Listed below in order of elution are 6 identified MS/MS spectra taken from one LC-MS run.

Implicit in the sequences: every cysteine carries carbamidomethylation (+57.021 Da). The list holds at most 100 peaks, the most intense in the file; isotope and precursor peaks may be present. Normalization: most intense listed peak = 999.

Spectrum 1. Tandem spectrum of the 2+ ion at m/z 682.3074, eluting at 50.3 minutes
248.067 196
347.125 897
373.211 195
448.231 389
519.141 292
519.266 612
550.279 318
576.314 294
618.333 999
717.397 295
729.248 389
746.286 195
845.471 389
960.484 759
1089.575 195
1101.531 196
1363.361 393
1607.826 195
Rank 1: DCQDQVVACIR (firm, 99%)
Modifications: only the fixed ones | Formula: C53H90N18O20S2 | Protein's organism: Fasciola hepatica
Peak assignments: 248.07 = a2 | 448.23 = y3 | 519.14 = b4 | 519.27 = y4 | 618.33 = y5 | 717.40 = y6 | 729.25 = b6-NH3 | 746.29 = b6 | 845.47 = y7 | 960.48 = y8

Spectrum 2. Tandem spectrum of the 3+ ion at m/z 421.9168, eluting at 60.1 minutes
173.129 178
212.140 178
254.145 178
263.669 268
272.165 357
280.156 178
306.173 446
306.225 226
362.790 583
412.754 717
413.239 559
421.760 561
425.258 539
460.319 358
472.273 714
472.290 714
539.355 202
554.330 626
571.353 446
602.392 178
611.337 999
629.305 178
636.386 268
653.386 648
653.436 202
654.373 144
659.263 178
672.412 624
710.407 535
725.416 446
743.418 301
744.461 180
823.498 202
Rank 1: TKNPLVWIHR (good, 90%)
Modifications: none | Formula: C59H94N18O13 | Protein's organism: Fasciola hepatica
Peak assignments: 212.14 = b2-H2O | 306.17 = y4++ | 425.26 = y3 | 554.33 = b5 | 611.34 = y4 | 653.39 = b6 | 710.41 = y5 | 823.50 = y6

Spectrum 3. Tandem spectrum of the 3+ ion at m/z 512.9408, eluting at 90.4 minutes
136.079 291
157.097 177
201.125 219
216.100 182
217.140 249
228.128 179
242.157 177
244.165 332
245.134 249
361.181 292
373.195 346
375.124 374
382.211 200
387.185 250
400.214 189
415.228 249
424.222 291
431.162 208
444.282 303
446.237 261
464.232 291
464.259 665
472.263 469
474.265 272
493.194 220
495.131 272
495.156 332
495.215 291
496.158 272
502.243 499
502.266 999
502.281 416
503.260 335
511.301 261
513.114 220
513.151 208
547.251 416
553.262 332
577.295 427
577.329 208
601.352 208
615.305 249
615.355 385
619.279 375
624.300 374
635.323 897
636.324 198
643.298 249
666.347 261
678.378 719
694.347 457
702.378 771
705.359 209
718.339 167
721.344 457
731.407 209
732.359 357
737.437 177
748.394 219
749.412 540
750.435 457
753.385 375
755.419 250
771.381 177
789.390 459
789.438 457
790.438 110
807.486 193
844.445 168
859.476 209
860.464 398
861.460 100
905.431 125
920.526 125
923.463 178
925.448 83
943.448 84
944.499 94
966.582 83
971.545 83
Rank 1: MLQVYISSISGNPK (firm, 99%)
Modifications: none | Formula: C68H113N17O21S | Protein's organism: Fasciola hepatica
Peak assignments: 136.08 = immonium Y | 217.14 = a2 | 244.17 = y2 | 245.13 = b2 | 373.20 = b3 | 415.23 = y4 | 472.26 = b4 | 502.27 = y5 | 615.36 = y6 | 635.32 = b5 | 636.32 = b5 isotope | 702.38 = y7 | 748.39 = b6 | 905.43 = b8-NH3

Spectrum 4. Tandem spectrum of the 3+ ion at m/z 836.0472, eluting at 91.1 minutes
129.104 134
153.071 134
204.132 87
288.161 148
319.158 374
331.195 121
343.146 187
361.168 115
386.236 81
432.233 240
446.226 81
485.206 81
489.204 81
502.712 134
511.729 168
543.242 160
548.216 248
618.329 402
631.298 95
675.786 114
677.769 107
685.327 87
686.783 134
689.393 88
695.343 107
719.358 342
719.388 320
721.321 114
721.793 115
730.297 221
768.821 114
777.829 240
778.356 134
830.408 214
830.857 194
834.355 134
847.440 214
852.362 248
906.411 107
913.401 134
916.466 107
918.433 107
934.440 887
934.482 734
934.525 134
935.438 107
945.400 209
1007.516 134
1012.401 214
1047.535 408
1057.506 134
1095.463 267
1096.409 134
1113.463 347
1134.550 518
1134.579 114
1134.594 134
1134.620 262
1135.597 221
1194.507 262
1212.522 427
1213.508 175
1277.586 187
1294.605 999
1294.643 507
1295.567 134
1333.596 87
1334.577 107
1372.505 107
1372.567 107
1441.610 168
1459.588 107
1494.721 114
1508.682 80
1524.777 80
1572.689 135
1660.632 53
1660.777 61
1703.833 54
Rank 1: KTTDTM[Oxidation]TGCTVCSISQTWLDGK (firm, 99%)
Modifications: oxidation on M6 | Formula: C102H168N28O39S3
Peak assignments: 129.10 = y1-H2O | 204.13 = y2 | 319.16 = y3 | 331.20 = b3 | 446.23 = b4 | 548.22 = b10-H2O++ | 618.33 = y5 | 677.77 = b12-H2O++ | 686.78 = b12++ | 719.36 = y6 | 721.79 = b13-NH3++ | 730.30 = b13++ | 777.83 = b14-H2O++ | 830.41 = y7-NH3 | 834.36 = b8-H2O | 847.44 = y7 | 852.36 = b8 | 916.47 = y8-H2O | 1012.40 = b9 | 1047.54 = y9 | 1095.46 = b10-H2O | 1096.41 = b10-NH3 | 1113.46 = b10 | 1134.58 = y10 | 1194.51 = b11-H2O | 1212.52 = b11 | 1277.59 = y11-NH3 | 1294.61 = y11 | 1372.57 = b12 | 1459.59 = b13 | 1494.72 = y13 | 1572.69 = b14

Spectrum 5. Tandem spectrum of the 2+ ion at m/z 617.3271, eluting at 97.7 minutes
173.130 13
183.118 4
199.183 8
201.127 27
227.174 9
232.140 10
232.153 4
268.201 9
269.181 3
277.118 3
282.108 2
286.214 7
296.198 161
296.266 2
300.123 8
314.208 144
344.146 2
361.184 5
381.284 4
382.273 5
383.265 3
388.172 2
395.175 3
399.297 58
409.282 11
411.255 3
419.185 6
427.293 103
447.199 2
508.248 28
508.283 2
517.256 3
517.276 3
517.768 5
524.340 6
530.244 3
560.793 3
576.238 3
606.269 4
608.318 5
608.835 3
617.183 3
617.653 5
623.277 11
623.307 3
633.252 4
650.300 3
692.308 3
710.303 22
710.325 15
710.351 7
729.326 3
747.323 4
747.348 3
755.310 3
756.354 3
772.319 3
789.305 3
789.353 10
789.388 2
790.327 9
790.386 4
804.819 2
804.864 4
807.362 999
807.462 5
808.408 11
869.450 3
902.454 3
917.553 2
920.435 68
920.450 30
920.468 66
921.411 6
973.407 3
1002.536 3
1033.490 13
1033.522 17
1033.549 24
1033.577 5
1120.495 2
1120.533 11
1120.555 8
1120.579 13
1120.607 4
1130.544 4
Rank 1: LTVLDEFPGSR (good, 90%)
Modifications: none | Formula: C55H88N14O18 | Protein's organism: Fasciola hepatica
Peak assignments: 277.12 = EF internal | 286.21 = a3 | 296.20 = b3-H2O | 314.21 = b3 | 395.18 = y7-H2O++ | 399.30 = a4 | 409.28 = b4-H2O | 427.29 = b4 | 560.79 = y10++ | 608.32 = precursor-H2O++ | 789.35 = y7-H2O | 790.33 = y7-NH3 | 807.36 = y7 | 902.45 = y8-H2O | 920.45 = y8 | 1120.58 = y10

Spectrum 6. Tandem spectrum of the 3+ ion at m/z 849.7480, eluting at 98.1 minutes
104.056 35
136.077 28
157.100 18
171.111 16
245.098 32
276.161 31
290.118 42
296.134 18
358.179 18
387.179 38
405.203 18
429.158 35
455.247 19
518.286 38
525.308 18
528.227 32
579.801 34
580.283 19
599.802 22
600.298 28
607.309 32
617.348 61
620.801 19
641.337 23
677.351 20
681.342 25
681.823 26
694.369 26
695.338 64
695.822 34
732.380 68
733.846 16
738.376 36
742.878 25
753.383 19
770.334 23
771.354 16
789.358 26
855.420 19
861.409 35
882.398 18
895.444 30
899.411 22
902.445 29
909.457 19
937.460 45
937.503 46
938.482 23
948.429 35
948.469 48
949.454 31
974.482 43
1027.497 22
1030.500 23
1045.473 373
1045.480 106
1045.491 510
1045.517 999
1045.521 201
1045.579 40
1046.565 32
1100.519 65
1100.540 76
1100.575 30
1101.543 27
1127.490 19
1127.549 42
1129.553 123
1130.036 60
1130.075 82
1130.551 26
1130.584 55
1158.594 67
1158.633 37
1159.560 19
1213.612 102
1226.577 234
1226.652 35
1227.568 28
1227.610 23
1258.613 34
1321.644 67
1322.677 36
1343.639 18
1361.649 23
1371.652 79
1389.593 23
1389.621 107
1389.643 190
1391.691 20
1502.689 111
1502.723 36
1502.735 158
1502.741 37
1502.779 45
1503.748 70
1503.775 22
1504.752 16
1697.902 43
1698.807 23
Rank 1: TGMPTLGTHSSGVYIPSEDVLEEK (firm, 99%)
Modifications: none | Formula: C110H175N27O40S | Protein's organism: Fasciola hepatica
Peak assignments: 104.06 = immonium M | 136.08 = immonium Y | 171.11 = LG internal | 276.16 = y2 | 290.12 = b3 | 296.13 = GTH internal | 358.18 = y6-NH3++ | 405.20 = y3 | 518.29 = y4 | 579.80 = y10++ | 617.35 = y5 | 695.34 = b14++ | 732.38 = y6 | 742.88 = b15-H2O++ | 753.38 = y21+++ | 861.41 = y7 | 899.41 = b18-H2O++ | 948.47 = y8 | 1027.50 = y9-H2O | 1030.50 = y19++ | 1045.52 = y9 | 1127.55 = b22-H2O++ | 1129.55 = y21++ | 1158.59 = y10 | 1226.58 = b13 | 1321.64 = y11 | 1361.65 = a14 | 1371.65 = b14-H2O | 1389.64 = b14 | 1502.74 = b15 | 1503.75 = b15 isotope | 1504.75 = b15 2nd isotope

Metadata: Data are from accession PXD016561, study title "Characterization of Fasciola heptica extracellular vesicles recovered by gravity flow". Material from Fasciola hepatica was analysed. Conditions of this sample: material: extracellular vesicles from excretory-secretory products; time: adult stage, 5 h culture; extract: gravity flow dialysis isolation. Proteins were cut into peptides with trypsin.